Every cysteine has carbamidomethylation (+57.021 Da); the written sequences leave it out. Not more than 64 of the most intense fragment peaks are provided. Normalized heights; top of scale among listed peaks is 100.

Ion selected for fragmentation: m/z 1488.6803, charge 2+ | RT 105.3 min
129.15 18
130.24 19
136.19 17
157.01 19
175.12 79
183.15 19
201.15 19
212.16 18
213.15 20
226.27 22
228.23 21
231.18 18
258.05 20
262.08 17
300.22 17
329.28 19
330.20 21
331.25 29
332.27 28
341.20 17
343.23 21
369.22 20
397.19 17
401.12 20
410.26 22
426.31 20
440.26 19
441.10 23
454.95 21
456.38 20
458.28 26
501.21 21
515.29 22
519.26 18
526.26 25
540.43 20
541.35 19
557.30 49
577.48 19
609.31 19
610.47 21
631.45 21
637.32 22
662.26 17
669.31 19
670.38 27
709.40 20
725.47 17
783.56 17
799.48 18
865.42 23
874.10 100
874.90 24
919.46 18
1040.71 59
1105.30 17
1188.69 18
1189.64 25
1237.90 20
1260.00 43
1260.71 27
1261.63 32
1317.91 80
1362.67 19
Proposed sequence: NIDDFYEAFDVTENDELFLEPERR, 90%
Mods: none
Formula: C132H190N32O47
Calculated mass: 2975.3461 Da
Backbone bonds with an ion: 11 of 23
Residues whose order the peaks leave open: N1-I2, F5-Y6, A8-D10, V11-D15, E16-F18, L19-E20, P21-E22
Peak identities:
136.19,Imm-Y
175.12,y_1
228.23,b_2
331.25,y_2
343.23,b_3
440.26,b_4-H2O
441.10,b_4-NH3
458.28,b_4
557.30,y_4
669.31,y_5-NH3
799.48,y_6
874.10,y_14^2
1040.71,y_17^2
1105.30,y_18^2
1188.69,y_9
1260.00,y_20^2
1317.91,y_21^2

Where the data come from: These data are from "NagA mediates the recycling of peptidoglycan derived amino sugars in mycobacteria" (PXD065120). Sample origin: Mycolicibacterium smegmatis. Sample conditions: material: whole cells; medium: Middlebrook 7H9; time: mid-exponential phase (OD600 0.8); genotype: wild type. Protease: trypsin. Instrument = Orbitrap Fusion. Low-resolution MS/MS; allow 0.5 m/z on fragment masses.